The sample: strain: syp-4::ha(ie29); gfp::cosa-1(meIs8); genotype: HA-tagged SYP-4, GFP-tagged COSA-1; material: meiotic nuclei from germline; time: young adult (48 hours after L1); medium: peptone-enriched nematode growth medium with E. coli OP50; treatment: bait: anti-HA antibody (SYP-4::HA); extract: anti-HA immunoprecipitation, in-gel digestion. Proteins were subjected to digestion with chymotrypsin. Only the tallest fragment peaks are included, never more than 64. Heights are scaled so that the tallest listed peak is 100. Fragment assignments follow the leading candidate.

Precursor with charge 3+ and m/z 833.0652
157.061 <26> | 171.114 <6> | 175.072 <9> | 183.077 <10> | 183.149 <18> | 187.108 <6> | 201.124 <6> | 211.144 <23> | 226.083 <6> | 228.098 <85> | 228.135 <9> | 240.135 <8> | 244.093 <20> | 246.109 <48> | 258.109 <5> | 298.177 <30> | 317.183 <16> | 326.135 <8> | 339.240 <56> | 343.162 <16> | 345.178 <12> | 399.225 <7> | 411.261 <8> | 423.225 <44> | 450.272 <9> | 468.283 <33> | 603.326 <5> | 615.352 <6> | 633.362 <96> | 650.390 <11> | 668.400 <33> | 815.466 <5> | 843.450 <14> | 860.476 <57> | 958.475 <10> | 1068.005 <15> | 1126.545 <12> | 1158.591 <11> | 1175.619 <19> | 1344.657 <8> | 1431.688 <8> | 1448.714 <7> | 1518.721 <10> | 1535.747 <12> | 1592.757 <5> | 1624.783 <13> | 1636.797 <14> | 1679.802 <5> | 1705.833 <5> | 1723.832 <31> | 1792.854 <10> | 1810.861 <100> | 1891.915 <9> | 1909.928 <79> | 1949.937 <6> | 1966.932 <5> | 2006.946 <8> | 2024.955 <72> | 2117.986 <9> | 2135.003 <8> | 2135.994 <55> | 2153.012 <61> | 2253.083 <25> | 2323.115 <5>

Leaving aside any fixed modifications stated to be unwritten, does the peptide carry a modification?
No, there is none to report.

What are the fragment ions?
603.326 → y4+
860.476 → y6+ +TR
1175.619 → y9+ +SID
1448.714 → y12+ +SGE
1535.747 → y13+ +S
1636.797 → y14+ +T
1723.832 → y15+ +S
1810.861 → y16+ +S
1909.928 → y17+ +V
2024.955 → y18+ +D
2153.012 → y19+ +Q
1126.545 → y20++ +V
2323.115 → y21+ +A
175.072 → b2+ +SS
246.109 → b3+ +A
345.178 → b4+ +V
843.450 → y6-NH3+
958.475 → y7-NH3+
1158.591 → y9-NH3+
1344.657 → y11-NH3+
1431.688 → y12-NH3+
1518.721 → y13-NH3+
1792.854 → y16-H2O+
1891.915 → y17-H2O+
2006.946 → y18-H2O+
2135.003 → y19-H2O+
2135.994 → y19-NH3+
1068.005 → y19-H2O++
157.061 → b2-H2O+
228.098 → b3-H2O+
317.183 → a4+
171.114 → AV internal
187.108 → VS internal
201.124 → SI internal
228.135 → VQ internal
244.093 → QD internal
343.162 → VQD internal

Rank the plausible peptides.
SSAVQDVSSTSSGESIDTRRELW (0.99)

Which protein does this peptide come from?
Large ribosomal subunit protein uL4m (mrpl-4, O17005), residues 16 to 38.

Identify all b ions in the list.
b2, b3 and b4.

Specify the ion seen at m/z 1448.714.
Peak m/z 1448.714 -> y12+: the last 12 residues (SGESIDTRRELW), charge 1+.

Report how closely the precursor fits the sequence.
Taking 833.0649 as the calculated m/z, the error equals +0.4 ppm.